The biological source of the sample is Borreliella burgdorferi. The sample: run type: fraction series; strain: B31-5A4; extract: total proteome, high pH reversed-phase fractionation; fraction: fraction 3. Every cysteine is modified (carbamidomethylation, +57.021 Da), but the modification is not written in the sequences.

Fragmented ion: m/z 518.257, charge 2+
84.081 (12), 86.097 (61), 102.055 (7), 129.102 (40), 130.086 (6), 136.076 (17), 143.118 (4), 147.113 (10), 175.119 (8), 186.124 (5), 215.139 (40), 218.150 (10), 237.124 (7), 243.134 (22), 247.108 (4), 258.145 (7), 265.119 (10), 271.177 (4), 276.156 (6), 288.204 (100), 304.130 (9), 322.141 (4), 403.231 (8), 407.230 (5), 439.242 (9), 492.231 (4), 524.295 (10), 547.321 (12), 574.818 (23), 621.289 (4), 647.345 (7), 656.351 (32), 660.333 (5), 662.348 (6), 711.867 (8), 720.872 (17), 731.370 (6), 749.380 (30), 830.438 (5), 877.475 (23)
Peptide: none found